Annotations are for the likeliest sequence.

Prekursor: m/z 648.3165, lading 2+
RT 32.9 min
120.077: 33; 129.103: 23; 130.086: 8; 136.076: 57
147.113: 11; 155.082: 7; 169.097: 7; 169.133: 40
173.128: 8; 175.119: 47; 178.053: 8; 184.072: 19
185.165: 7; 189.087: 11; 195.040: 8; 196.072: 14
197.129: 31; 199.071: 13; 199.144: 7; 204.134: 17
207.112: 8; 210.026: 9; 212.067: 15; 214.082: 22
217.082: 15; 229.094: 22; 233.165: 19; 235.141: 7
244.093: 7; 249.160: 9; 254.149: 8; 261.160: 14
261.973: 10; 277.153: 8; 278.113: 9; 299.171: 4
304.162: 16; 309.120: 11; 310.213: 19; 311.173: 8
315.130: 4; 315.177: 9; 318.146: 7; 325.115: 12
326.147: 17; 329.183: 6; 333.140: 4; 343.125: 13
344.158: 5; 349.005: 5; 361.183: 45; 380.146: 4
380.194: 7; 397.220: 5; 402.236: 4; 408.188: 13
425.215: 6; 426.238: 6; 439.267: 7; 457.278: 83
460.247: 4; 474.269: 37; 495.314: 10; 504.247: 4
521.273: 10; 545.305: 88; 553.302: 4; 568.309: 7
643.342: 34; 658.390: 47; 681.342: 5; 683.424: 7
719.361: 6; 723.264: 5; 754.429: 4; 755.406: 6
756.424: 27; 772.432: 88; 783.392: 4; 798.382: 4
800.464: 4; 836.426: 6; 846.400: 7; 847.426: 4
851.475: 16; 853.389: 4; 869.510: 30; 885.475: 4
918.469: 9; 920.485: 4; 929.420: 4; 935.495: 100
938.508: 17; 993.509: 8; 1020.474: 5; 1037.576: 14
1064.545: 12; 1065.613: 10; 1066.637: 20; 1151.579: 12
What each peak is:
y1 175.119
y2 304.162
y3 361.183
y4 474.269
y5 545.305
y6 658.390
y7 772.432
y8 935.495
y9 1064.545
y10 1151.579
y3-NH3 344.158
y7-H2O 754.429
y7-NH3 755.406
y8-NH3 918.469
b3-H2O 214.082
b4-H2O 343.125
internal NLA 299.171
internal SEY 380.146
Y immonium 136.076
Peptide: GSSEYNLALGER [high, 99%]
Elemental formula: C54H86N16O21 | Mass error: +2.4 ppm | Explained intensity: 39% | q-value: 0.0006 | Taxon: Candidatus Methylomirabilis | Observed mass: 1294.618 Da
Likely co-fragmented peptide: NNPVLIGEPGVGK [z=2] - y1 147.113, y2 204.134, b2 229.094, b3 326.147, b4 425.215, y5 457.278, y7 643.342, y8 756.424, y9 869.510

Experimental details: The sample was sourced from Candidatus Methylomirabilis lanthanidiphila. Sample details: material: enriched S-layer patches from bioreactor enrichment culture; medium: nitrite mineral medium with methane; extract: S-layer enrichment (SDS boiling, ultracentrifugation). Protease: trypsin. Mass spectrometer used: Q Exactive.